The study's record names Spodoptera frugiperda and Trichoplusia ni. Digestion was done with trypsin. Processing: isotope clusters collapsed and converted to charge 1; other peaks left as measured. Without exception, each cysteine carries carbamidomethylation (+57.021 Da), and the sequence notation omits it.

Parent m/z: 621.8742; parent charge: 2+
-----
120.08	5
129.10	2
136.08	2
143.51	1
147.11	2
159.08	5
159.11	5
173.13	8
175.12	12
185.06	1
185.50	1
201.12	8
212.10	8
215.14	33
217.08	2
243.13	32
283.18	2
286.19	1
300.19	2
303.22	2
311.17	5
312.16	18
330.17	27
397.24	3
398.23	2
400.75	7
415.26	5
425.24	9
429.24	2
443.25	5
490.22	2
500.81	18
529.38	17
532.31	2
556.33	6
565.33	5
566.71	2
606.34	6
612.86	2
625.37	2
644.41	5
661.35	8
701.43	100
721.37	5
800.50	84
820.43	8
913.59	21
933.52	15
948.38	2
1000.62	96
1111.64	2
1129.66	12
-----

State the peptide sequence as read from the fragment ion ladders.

With m/z 621.8742 and charge 2+, the precursor has a neutral mass of 1241.734 Da.

y ladder as read from the C-terminus, with water plus a proton (19.018) as the base:
y1 175.12: +156.10 = R
y2 303.22: +128.10 = K
y4 529.38: +226.16 = perhaps L/I + L/I
y5 644.41: +115.03 = D
y6 701.43: +57.02 = G
y7 800.50: +99.07 = V
y8 913.59: +113.09 = L/I
y9 1000.62: +87.03 = S
y10 1129.66: +129.04 = E
Going from the last y ion to the whole peptide (MH+): 113.08 = L/I

b ions, from the N-terminus, starting at a proton (1.007):
b2 243.13: +242.12 = a gap that may be E + L/I, or K + N (this step gives no order)
b3 330.17: +87.04 = S
b4 443.25: +113.08 = L/I

What the steps support is LESLVGD[226.16]KR; they leave the rest open. Any L could be I.

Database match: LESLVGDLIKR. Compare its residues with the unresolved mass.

The gap of 226.16 is LI, calculated 226.168.
The peptide's calculated mass is 1241.734 Da.

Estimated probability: 99%
Explained peaks:
| m/z | ion |
|---|---|
| 173.13 | int(SL-CO) |
| 175.12 | y(1) |
| 201.12 | int(SL) |
| 215.14 | a(2) |
| 217.08 | int(ES) |
| 243.13 | b(2) |
| 286.19 | y(2)-NH3 |
| 300.19 | int(SLV) |
| 303.22 | y(2) |
| 312.16 | b(3)-H2O |
| 330.17 | b(3) |
| 400.75 | y(7) 2+ |
| 415.26 | a(4) |
| 425.24 | b(4)-H2O |
| 429.24 | int(ESLV) |
| 443.25 | b(4) |
| 500.81 | y(9) 2+ |
| 529.38 | y(4) |
| 556.33 | y(10)-H2O 2+ |
| 565.33 | y(10) 2+ |
| 612.86 | precursor-H2O 2+ |
| 644.41 | y(5) |
| 701.43 | y(6) |
| 800.50 | y(7) |
| 913.59 | y(8) |
| 1000.62 | y(9) |
| 1111.64 | y(10)-H2O |
| 1129.66 | y(10) |